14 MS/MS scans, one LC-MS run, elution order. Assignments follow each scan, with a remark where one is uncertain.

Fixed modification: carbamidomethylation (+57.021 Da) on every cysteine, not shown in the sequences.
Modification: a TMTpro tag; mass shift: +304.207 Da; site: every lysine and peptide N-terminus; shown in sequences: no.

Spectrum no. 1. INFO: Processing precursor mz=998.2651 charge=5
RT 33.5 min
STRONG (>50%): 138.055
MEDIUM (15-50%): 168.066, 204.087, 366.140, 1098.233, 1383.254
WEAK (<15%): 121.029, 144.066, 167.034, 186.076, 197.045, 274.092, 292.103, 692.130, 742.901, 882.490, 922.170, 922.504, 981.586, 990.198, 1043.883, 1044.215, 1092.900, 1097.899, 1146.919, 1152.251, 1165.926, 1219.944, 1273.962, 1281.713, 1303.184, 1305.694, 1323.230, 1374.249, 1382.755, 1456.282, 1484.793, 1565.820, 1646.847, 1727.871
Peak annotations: -
Top hit: unassigned
Neutral mass: 4986.289 Da

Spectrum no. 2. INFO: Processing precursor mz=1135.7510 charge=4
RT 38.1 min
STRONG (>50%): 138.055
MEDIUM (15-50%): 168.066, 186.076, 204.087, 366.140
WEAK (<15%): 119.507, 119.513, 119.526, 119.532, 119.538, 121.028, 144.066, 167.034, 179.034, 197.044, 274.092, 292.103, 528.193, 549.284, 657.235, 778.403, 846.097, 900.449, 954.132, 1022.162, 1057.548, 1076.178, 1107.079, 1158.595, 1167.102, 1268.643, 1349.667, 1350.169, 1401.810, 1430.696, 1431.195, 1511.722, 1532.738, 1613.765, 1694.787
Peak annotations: -
Top hit: unidentified
Neutral mass: 4538.975 Da

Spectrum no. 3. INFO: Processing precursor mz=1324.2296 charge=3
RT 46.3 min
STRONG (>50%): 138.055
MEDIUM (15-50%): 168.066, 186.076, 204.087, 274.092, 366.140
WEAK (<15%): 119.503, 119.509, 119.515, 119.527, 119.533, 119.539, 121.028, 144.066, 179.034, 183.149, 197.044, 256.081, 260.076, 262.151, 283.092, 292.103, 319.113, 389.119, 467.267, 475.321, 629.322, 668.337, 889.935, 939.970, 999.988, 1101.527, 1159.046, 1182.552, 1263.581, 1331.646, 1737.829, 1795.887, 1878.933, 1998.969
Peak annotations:
- 262.151: y2+ +SR
- 668.337: y6+
- 1101.527: y10+
- 138.055: oxonium HexNAc fragment
- 144.066: oxonium HexNAc fragment
- 168.066: oxonium HexNAc-2H2O
- 186.076: oxonium HexNAc-H2O
- 204.087: oxonium HexNAc
- 366.140: oxonium HexHexNAc
- 999.988: Y1++
- 1182.552: Y3++
- 1263.581: Y4++
- 1795.887: Y0+
- 1998.969: Y1+
Top hit: FENQTGFPPPDSR, glycosylated (about 2175 Da of glycan, composition uncertain)
Probability: 90%
Neutral mass: 3969.667 Da

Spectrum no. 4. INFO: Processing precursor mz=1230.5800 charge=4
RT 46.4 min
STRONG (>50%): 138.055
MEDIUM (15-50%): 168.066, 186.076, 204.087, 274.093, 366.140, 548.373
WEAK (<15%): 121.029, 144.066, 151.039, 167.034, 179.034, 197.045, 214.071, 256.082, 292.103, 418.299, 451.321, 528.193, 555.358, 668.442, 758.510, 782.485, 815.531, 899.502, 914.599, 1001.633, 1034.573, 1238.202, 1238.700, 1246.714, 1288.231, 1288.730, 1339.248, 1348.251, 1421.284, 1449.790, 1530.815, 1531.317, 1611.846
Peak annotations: -
Top hit: none found
Neutral mass: 4918.291 Da

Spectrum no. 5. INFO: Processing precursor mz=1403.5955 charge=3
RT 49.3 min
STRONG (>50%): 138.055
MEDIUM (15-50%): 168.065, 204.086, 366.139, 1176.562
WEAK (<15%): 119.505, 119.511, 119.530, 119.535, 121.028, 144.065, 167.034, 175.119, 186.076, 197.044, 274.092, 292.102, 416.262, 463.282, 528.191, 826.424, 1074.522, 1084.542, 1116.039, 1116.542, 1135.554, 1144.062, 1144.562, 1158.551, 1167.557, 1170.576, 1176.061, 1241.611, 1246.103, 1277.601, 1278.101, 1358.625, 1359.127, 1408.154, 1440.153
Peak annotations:
- 175.119: y1+ +R
- 416.262: y3+ +QI
- 463.282: b2+ +GT
- 826.424: b5+ +FTD
- 1170.576: b8+ +CAL
- 1241.611: b9+ +A
- 1074.522: y9-NH3+
- 138.055: oxonium HexNAc fragment
- 144.065: oxonium HexNAc fragment
- 168.065: oxonium HexNAc-2H2O
- 186.076: oxonium HexNAc-H2O
- 204.086: oxonium HexNAc
- 366.139: oxonium HexHexNAc
- 528.191: oxonium Hex2HexNAc
- 1176.061: Y1++
- 1277.601: Y2++
- 1358.625: Y3++
- 1176.562: Y1++ isotope
- 1278.101: Y2++ isotope
- 1359.127: Y3++ isotope
Top hit: GTFTDCALANM[Oxidation]TEQIR, glycosylated (about 2061 Da of glycan, composition uncertain)
Probability: 90%
Neutral mass: 4207.765 Da

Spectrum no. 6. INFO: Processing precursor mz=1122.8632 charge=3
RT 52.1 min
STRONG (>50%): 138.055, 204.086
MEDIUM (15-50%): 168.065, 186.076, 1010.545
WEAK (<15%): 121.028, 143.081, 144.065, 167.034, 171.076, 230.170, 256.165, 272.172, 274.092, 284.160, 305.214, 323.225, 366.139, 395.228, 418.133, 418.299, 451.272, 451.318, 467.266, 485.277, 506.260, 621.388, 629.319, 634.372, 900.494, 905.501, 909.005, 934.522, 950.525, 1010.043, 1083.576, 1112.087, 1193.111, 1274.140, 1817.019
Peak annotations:
- 272.172: y2+ +PR
- 418.299: b1+ +I
- 634.372: b3+ +TD
- 138.055: oxonium HexNAc fragment
- 144.065: oxonium HexNAc fragment
- 168.065: oxonium HexNAc-2H2O
- 186.076: oxonium HexNAc-H2O
- 204.086: oxonium HexNAc
- 366.139: oxonium HexHexNAc
- 909.005: Y0++
- 1010.545: Y1++
- 1083.576: Y1+Fuc++
- 1112.087: Y2++
- 1193.111: Y3++
- 1274.140: Y4++
- 1817.019: Y0+
- 305.214: tag ion
Top hit: ITDIENGSLANIPR plus an N-glycan near 1550 Da; its composition is open
Probability: 90%
Neutral mass: 3365.568 Da

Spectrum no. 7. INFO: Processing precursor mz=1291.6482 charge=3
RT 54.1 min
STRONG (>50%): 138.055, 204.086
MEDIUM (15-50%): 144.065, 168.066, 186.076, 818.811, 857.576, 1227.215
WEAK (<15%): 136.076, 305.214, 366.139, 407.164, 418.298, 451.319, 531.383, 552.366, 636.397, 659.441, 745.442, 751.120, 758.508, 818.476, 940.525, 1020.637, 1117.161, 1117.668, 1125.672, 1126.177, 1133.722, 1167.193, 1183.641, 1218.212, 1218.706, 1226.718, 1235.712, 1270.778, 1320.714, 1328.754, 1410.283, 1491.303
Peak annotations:
- 451.319: y1+ +K
- 552.366: y2+ +T
- 418.298: b1+ +L
- 531.383: b2+ +L
- 659.441: b3+ +Q
- 758.508: b4+ +V
- 857.576: b5+ +V
- 1020.637: b6+ +Y
- 1133.722: b7+ +L
- 1270.778: b8+ +H
- 138.055: oxonium HexNAc fragment
- 144.065: oxonium HexNAc fragment
- 168.066: oxonium HexNAc-2H2O
- 186.076: oxonium HexNAc-H2O
- 204.086: oxonium HexNAc
- 366.139: oxonium HexHexNAc
- 818.476: Y1+++
- 1125.672: Y0++
- 1227.215: Y1++
- 1328.754: Y2++
- 136.076: imm. Y
- 305.214: tag ion
- 818.811: Y1+++ isotope
- 1126.177: Y0++ isotope
Top hit: LLQVVYLHSNN[Glycan:HexNAc4Hex5]ITK
Probability: 90%
Elemental formula: C153[13C]14H276N26[15N]4O72
Calculated mass: 3871.9209 Da
Mass error: +0.5 ppm
Protein: Biglycan (BGN, P21810)
Protein positions: 301-314
Neutral mass: 3871.923 Da

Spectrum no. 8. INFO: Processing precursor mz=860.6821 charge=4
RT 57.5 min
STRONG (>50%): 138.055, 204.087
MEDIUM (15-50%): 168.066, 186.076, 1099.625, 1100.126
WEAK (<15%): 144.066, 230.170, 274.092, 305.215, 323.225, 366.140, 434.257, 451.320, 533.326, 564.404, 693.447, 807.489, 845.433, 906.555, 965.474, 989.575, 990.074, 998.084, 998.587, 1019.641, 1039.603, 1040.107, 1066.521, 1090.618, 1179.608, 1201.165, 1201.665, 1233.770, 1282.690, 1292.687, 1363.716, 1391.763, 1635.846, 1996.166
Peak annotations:
- 451.320: y1+ +K
- 564.404: y2+ +L
- 693.447: y3+ +E
- 807.489: y4+ +N
- 906.555: y5+ +V
- 1019.641: y6+ +L
- 1233.770: y8+ +TL
- 434.257: b1+ +E
- 533.326: b2+ +V
- 845.433: b5-H2O+
- 138.055: oxonium HexNAc fragment
- 144.066: oxonium HexNAc fragment
- 168.066: oxonium HexNAc-2H2O
- 186.076: oxonium HexNAc-H2O
- 204.087: oxonium HexNAc
- 366.140: oxonium HexHexNAc
- 998.084: Y0++
- 1099.625: Y1++
- 1201.165: Y2++
- 305.215: tag ion
- 998.587: Y0++ isotope
- 1100.126: Y1++ isotope
Top hit: EVNDTLLVNELK plus an N-glycan near 1445 Da; its composition is open
Probability: 90%
Neutral mass: 3438.699 Da

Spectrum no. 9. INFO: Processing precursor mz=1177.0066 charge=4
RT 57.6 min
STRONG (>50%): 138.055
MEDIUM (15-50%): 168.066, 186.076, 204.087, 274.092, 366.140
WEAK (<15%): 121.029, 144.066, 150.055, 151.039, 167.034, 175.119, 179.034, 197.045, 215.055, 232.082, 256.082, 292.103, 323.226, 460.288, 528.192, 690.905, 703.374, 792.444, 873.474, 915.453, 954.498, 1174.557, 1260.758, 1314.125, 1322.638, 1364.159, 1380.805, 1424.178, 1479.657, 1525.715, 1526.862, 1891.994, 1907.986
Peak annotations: -
Top hit: no peptide assigned
Neutral mass: 4703.997 Da

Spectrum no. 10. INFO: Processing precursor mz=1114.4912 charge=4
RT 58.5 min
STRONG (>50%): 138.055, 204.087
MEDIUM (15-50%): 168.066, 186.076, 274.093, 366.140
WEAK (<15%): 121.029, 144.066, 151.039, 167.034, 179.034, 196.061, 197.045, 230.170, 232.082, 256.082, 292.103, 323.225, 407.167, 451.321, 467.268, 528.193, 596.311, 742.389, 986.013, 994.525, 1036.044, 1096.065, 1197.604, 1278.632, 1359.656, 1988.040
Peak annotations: -
Top hit: unassigned
Neutral mass: 4453.936 Da

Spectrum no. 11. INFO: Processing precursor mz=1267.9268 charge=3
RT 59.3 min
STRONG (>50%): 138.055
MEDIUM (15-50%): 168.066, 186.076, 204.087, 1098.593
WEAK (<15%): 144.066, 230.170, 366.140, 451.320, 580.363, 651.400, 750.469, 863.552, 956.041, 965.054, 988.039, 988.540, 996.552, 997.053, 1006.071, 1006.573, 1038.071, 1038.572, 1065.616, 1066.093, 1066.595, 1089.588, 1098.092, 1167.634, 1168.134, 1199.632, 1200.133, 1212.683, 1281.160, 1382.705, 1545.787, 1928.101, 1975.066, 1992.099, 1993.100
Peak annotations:
- 451.320: y1+ +K
- 580.363: y2+ +E
- 651.400: y3+ +A
- 750.469: y4+ +V
- 863.552: y5+ +L
- 1065.616: y7+ +SD
- 1212.683: y8+ +F
- 138.055: oxonium HexNAc fragment
- 144.066: oxonium HexNAc fragment
- 168.066: oxonium HexNAc-2H2O
- 186.076: oxonium HexNAc-H2O
- 204.087: oxonium HexNAc
- 366.140: oxonium HexHexNAc
- 996.552: Y0++
- 1098.092: Y1++
- 1199.632: Y2++
- 1992.099: Y0+
- 997.053: Y0++ isotope
- 1098.593: Y1++ isotope
- 1200.133: Y2++ isotope
- 1993.100: Y0+ isotope
Top hit: NM[Oxidation]TLFSDLVAEK, glycosylated (about 1810 Da of glycan, composition uncertain)
Probability: 90%
Neutral mass: 3800.759 Da

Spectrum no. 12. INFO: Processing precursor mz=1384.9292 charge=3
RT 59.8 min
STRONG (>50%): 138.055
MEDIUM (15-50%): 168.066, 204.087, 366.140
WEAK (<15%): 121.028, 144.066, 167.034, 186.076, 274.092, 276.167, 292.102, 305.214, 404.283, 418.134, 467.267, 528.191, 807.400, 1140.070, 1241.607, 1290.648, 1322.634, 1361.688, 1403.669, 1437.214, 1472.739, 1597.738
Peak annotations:
- 276.167: y2+ +TR
- 404.283: b1+ +V
- 807.400: b4+ +CQD
- 1290.648: b8+
- 1361.688: b9+ +A
- 138.055: oxonium HexNAc fragment
- 144.066: oxonium HexNAc fragment
- 168.066: oxonium HexNAc-2H2O
- 186.076: oxonium HexNAc-H2O
- 204.087: oxonium HexNAc
- 274.092: oxonium NeuAc-H2O
- 292.102: oxonium NeuAc
- 366.140: oxonium HexHexNAc
- 528.191: oxonium Hex2HexNAc
- 1140.070: Y1++
- 1241.607: Y2++
- 1322.634: Y3++
- 1403.669: Y4++
- 305.214: tag ion
Top hit: VCQDCPLLAPLN[Glycan:HexNAc4Hex6NeuAc1]DTR isolated at M+1
Probability: 90%
Elemental formula: C160[13C]7H276N28[15N]2O86S2
Calculated mass: 4150.7763 Da
Protein: Alpha-2-HS-glycoprotein (AHSG, P02765)
Protein positions: 145-159
Neutral mass: 4151.766 Da (M+1 peak)

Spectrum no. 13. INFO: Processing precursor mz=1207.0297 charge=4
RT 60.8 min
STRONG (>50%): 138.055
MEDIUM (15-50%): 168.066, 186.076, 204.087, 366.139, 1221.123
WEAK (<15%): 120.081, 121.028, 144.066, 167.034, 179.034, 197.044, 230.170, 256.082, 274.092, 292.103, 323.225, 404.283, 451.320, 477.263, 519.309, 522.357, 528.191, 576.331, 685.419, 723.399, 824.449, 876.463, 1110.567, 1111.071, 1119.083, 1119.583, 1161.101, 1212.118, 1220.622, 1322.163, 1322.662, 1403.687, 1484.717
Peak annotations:
- 451.320: y1+ +K
- 522.357: y2+ +A
- 685.419: y3+ +Y
- 404.283: b1+ +V
- 519.309: b2+ +D
- 876.463: b5+ +LED
- 138.055: oxonium HexNAc fragment
- 144.066: oxonium HexNAc fragment
- 168.066: oxonium HexNAc-2H2O
- 186.076: oxonium HexNAc-H2O
- 204.087: oxonium HexNAc
- 366.139: oxonium HexHexNAc
- 528.191: oxonium Hex2HexNAc
- 1119.083: Y0++
- 1220.622: Y1++
- 1322.163: Y2++
- 120.081: imm. F
- 1119.583: Y0++ isotope
- 1221.123: Y1++ isotope
- 1322.662: Y2++ isotope
Top hit: VDLEDFENNTAYAK plus an N-glycan near 2588 Da; its composition is open
Probability: 90%
Neutral mass: 4824.090 Da

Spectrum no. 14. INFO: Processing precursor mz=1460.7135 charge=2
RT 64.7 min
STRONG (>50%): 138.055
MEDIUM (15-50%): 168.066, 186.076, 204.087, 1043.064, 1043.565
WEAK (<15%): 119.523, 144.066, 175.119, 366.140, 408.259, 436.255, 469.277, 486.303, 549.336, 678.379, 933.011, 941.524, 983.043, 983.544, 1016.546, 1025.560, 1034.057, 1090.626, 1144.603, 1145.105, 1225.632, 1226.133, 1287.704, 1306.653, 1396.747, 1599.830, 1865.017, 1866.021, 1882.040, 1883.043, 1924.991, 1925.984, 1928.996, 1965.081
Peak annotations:
- 175.119: y1+ +R
- 486.303: y4+ +PTL
- 1090.626: y10+
- 436.255: b1+ +M
- 549.336: b2+ +I
- 678.379: b3+ +E
- 1396.747: b10+
- 469.277: y4-NH3+
- 408.259: a1+
- 138.055: oxonium HexNAc fragment
- 144.066: oxonium HexNAc fragment
- 168.066: oxonium HexNAc-2H2O
- 186.076: oxonium HexNAc-H2O
- 204.087: oxonium HexNAc
- 366.140: oxonium HexHexNAc
- 941.524: Y0++
- 1043.064: Y1++
- 1144.603: Y2++
- 1225.632: Y3++
- 1306.653: Y4++
- 1882.040: Y0+
- 1043.565: Y1++ isotope
- 1145.105: Y2++ isotope
- 1226.133: Y3++ isotope
- 1883.043: Y0+ isotope
Top hit: MIENGSLSFLPTLR, glycosylated (about 1038 Da of glycan, composition uncertain)
Probability: 90%
Neutral mass: 2919.412 Da

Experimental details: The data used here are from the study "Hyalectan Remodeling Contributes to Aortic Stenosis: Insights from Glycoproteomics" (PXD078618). Material from Homo sapiens was analysed. Glycoproteomic profiling of human aortic valve leaflets to study extracellular matrix and proteoglycan (hyalectan) remodeling in calcific aortic valve disease. Control valves from transplant donors were compared with noncalcified and calcified regions of diseased valves, multiplexed by TMTpro labelling with a pooled reference channel. Sample conditions: material: aortic valve leaflet; extract: guanidine HCl extract, glycopeptide enriched (HILIC-Z); multiplexed groups: control valve, noncalcified and calcified regions of diseased valve, pooled reference. Peptides were produced with trypsin as the protease. Setup: Orbitrap Ascend, HCD.